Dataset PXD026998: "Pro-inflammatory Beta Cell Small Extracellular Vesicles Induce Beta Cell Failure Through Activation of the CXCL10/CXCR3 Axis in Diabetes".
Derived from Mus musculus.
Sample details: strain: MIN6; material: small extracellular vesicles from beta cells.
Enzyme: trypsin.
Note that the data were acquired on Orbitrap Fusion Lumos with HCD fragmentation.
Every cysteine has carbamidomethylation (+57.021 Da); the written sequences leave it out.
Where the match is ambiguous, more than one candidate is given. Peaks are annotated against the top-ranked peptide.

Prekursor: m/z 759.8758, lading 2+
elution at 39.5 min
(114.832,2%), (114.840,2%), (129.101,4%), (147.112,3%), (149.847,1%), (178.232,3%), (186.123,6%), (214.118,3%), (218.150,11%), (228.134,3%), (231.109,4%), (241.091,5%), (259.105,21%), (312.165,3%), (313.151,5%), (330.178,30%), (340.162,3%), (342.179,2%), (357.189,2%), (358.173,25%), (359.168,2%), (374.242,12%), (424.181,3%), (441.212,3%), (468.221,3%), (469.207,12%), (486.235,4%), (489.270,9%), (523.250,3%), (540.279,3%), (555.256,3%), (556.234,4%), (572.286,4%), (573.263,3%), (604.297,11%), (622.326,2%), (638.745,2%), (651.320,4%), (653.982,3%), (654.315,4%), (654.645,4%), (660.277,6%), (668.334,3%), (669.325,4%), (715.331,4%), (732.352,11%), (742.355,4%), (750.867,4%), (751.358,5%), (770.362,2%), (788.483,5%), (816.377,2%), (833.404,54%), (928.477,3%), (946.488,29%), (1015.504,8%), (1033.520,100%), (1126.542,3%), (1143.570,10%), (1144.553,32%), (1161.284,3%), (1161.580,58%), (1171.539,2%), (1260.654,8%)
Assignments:
  147.112 y_1 +K
  218.150 y_2 +A
  374.242 y_4 +GV
  489.270 y_5 +D
  604.297 y_6 +D
  732.352 y_7 +Q
  833.404 y_8 +T
  946.488 y_9 +L
  1033.520 y_10 +S
  1161.580 y_11 +Q
  1260.654 y_12 +V
  259.105 b_3 +GSN
  358.173 b_4 +V
  486.235 b_5 +Q
  573.263 b_6 +S
  129.101 y_1-H2O
  715.331 y_7-NH3
  816.377 y_8-NH3
  928.477 y_9-H2O
  1015.504 y_10-H2O
  1143.570 y_11-H2O
  1144.553 y_11-NH3
  572.286 y_11-H2O²⁺
  241.091 b_3-H2O
  340.162 b_4-H2O
  468.221 b_5-H2O
  469.207 b_5-NH3
  555.256 b_6-H2O
  556.234 b_6-NH3
  668.334 b_7-H2O
  669.325 b_7-NH3
  231.109 a_3
  330.178 a_4
  750.867 p-H2O²⁺
  751.358 p-NH3²⁺
  186.123 NV-CO internal
  214.118 NV internal
  228.134 VQ internal
  342.179 NVQ internal
Proposed peptide: GSNVQSLTQDDGVAK, probability 99%
Error: +3.2 ppm; Matched intensity: 87%; Protein: Complement C3 (C3, Q2UVX4); Species: Bos taurus; Precursor neutral mass: 1517.737 Da; Peptide ends: one end was not made by the enzyme